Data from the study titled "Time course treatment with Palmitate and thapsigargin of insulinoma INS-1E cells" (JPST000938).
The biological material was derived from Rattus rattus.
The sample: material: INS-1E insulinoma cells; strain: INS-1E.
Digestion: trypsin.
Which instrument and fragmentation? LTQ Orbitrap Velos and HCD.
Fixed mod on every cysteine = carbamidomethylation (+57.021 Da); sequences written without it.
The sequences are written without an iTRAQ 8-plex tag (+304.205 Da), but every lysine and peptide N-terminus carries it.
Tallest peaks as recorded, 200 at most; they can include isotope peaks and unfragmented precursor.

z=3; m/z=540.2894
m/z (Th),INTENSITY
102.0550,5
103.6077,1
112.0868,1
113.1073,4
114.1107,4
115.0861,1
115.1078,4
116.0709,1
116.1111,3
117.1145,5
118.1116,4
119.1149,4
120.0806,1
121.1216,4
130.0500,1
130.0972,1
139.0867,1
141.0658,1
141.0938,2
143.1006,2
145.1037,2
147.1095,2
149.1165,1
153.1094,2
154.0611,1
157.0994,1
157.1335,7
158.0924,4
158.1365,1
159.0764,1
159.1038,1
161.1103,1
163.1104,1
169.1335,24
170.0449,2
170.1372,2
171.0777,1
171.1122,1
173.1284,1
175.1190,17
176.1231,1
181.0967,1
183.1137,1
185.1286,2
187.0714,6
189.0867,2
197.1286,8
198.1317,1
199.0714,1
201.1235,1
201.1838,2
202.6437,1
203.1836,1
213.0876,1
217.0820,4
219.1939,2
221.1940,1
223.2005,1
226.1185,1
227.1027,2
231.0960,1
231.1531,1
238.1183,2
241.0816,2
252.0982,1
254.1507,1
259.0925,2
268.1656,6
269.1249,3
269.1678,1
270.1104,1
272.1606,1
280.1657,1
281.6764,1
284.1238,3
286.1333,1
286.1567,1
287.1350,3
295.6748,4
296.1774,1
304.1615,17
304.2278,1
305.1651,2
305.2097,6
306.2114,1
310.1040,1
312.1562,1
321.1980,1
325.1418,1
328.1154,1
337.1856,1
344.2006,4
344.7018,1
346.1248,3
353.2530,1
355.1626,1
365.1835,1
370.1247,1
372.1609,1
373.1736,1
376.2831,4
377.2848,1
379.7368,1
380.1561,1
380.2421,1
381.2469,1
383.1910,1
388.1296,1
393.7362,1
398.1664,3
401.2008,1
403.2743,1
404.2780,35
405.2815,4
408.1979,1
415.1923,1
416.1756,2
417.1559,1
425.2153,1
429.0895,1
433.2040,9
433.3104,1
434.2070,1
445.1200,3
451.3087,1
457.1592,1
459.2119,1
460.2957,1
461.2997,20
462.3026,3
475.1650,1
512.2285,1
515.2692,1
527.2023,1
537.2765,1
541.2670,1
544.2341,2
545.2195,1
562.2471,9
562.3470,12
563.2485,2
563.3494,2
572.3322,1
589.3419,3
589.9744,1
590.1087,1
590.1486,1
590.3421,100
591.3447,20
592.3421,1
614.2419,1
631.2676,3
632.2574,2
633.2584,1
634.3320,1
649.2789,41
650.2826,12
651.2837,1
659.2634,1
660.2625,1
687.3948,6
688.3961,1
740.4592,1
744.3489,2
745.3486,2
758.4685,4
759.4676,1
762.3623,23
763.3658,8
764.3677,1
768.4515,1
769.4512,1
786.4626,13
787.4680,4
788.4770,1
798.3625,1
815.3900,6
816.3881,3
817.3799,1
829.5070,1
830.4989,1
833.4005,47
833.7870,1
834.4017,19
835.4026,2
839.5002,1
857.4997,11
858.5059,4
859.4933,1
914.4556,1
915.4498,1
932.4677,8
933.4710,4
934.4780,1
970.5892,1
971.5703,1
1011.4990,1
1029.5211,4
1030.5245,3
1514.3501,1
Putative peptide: VGEPVALSEEER
Confidence: 0.99
Mods: only the fixed ones | Precursor error: -3.3 ppm | Matched intensity: 88% | Bonds covered: 11 of 11 | Measured neutral mass: 1617.846 Da
What each peak is:
mz,ion
102.0550,E immonium
112.0868,R-NH3 immonium
113.1073,reporter
114.1107,reporter
115.1078,reporter
116.1111,reporter
117.1145,reporter
118.1116,reporter
119.1149,reporter
121.1216,reporter
157.1335,internal AL-CO
158.0924,y1-NH3
158.1365,internal AL-CO isotope
159.0764,internal GE-CO
169.1335,internal PV-CO
170.1372,internal PV-CO isotope
171.1122,internal VA
173.1284,internal LS-CO
175.1190,y1
176.1231,y1 isotope
183.1137,internal LS-H2O
185.1286,internal AL
187.0714,internal GE
189.0867,internal SE-CO
197.1286,internal PV
198.1317,internal PV isotope
199.0714,internal SE-H2O
201.1235,internal LS
217.0820,internal SE
227.1027,internal EP
231.0960,internal EE-CO
241.0816,internal EE-H2O
254.1507,internal ALS-H2O
259.0925,internal EE
268.1656,internal PVA
269.1678,internal PVA isotope
272.1606,internal ALS
284.1238,internal GEP
287.1350,y2-NH3
304.1615,y2
305.1651,y2 isotope
305.2097,intact tag
306.2114,intact tag isotope
325.1418,y5 2+
328.1154,internal SEE-H2O
346.1248,internal SEE
370.1247,internal EEE-H2O
373.1736,y6-NH3 2+
376.2831,a1
377.2848,a1 isotope
381.2469,internal PVAL
383.1910,internal GEPV
388.1296,internal EEE
401.2008,internal ALSE
404.2780,b1
405.2815,b1 isotope
408.1979,y7-H2O 2+
415.1923,y3-H2O
416.1756,y3-NH3
433.2040,y3
433.3104,a2
434.2070,y3 isotope
459.2119,internal LSEE
461.2997,b2
462.3026,b2 isotope
475.1650,internal SEEE
515.2692,y9 2+
544.2341,y4-H2O
545.2195,y4-NH3
562.2471,y4
562.3470,a3
563.2485,y4 isotope
563.3494,a3 isotope
572.3322,b3-H2O
590.3421,b3
591.3447,b3 isotope
592.3421,b3 2nd isotope
631.2676,y5-H2O
632.2574,y5-NH3
633.2584,y5-NH3 isotope
649.2789,y5
650.2826,y5 isotope
651.2837,y5 2nd isotope
687.3948,b4
688.3961,b4 isotope
744.3489,y6-H2O
745.3486,y6-H2O isotope
758.4685,a5
759.4676,a5 isotope
762.3623,y6
763.3658,y6 isotope
764.3677,y6 2nd isotope
768.4515,b5-H2O
769.4512,b5-H2O isotope
786.4626,b5
787.4680,b5 isotope
788.4770,b5 2nd isotope
815.3900,y7-H2O
816.3881,y7-H2O isotope
817.3799,y7-H2O 2nd isotope
829.5070,a6
830.4989,a6 isotope
833.4005,y7
834.4017,y7 isotope
835.4026,y7 2nd isotope
839.5002,b6-H2O
857.4997,b6
858.5059,b6 isotope
914.4556,y8-H2O
915.4498,y8-H2O isotope
932.4677,y8
933.4710,y8 isotope
934.4780,y8 2nd isotope
970.5892,b7
1029.5211,y9
1030.5245,y9 isotope